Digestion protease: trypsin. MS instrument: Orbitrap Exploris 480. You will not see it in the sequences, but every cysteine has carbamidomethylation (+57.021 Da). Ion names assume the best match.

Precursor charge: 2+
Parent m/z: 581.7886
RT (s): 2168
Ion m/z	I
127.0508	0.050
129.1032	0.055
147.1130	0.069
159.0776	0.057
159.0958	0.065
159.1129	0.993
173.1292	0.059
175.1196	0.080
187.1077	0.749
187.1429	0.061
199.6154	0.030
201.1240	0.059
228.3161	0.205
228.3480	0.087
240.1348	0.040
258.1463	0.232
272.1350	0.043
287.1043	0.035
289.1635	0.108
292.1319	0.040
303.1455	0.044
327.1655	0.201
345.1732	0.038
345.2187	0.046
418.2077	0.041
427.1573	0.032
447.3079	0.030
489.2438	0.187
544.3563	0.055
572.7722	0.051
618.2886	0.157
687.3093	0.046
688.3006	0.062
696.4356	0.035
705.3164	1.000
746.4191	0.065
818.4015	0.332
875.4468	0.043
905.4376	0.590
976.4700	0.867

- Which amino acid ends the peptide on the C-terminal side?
  Arginine, written R.

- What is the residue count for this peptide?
  Its length is 11 residues.

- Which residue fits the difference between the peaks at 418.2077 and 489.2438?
  gap=71.0361; residue=alanine (A); residue mass=71.0371

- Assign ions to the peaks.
  175.1196 = y1 +R, 289.1635 = y2 +N, 418.2077 = y3 +E, 489.2438 = y4 +A, 618.2886 = y5 +E, 705.3164 = y6 +S, 818.4015 = y7 +I, 905.4376 = y8 +S, 976.4700 = y9 +A, 187.1077 = b2 +SV, 258.1463 = b3 +A, 345.1732 = b4 +S, 272.1350 = y2-NH3, 687.3093 = y6-H2O, 688.3006 = y6-NH3, 240.1348 = b3-H2O, 327.1655 = b4-H2O, 159.1129 = a2, 159.0776 = int. AS, 173.1292 = int. SI-CO, 201.1240 = int. SI

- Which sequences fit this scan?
  SVASISEAENR
Chance of being right: 99%

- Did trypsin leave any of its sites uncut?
  Count: 0.

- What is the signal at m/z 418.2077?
  m/z 418.2077 corresponds to y3, i.e. the last 3 residues (ENR), charge 1+.

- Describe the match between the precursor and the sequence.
  Calculated m/z 581.7886 implies an error of +0.1 ppm.